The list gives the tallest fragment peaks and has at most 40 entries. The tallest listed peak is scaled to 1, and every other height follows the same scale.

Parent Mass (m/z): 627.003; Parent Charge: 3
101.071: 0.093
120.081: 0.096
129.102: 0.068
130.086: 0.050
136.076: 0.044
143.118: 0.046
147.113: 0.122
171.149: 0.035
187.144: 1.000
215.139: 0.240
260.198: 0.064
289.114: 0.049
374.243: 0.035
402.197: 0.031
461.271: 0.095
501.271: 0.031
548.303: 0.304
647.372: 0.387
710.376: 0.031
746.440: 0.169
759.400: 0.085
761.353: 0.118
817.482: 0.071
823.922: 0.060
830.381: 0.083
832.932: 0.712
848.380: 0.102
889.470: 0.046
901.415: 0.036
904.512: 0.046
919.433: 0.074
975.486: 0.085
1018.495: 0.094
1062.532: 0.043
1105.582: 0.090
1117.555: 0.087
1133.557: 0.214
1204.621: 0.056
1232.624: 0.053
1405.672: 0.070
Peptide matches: {"TLFVRDQDSAVVSSNIK": 0.99}
Elemental formula: C81H135N23O28
Protein's organism: Saccharomyces cerevisiae
Precursor neutral mass: 1877.987 Da
Termini: one end was not made by the enzyme
Order taken from the database: R5-D8
Assigned peaks: 101.071 -> Imm-Q | 120.081 -> Imm-F | 129.102 -> y1-H2O | 130.086 -> y1-NH3 | 147.113 -> y1 | 187.144 -> a2 | 215.139 -> b2 | 260.198 -> y2 | 289.114 -> int. SSN | 374.243 -> y3 | 402.197 -> int. SSNI | 461.271 -> b4 | 501.271 -> y10-H2O^2 | 548.303 -> y5 | 647.372 -> y6 | 746.440 -> y7 | 759.400 -> y14^2 | 817.482 -> y8 | 823.922 -> y15-H2O^2 | 832.932 -> y15^2 | 889.470 -> y16^2 | 904.512 -> y9 | 975.486 -> b8 | 1062.532 -> b9 | 1133.557 -> b10 | 1232.624 -> b11

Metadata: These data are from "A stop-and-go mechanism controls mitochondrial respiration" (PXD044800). The sample analysed here came from Saccharomyces cerevisiae. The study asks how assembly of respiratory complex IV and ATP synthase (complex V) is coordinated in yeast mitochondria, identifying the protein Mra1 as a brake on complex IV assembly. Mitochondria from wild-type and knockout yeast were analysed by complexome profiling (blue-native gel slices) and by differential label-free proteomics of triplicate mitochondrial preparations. Peptides were produced with trypsin as the protease. Instrument of acquisition: Orbitrap Exploris 480.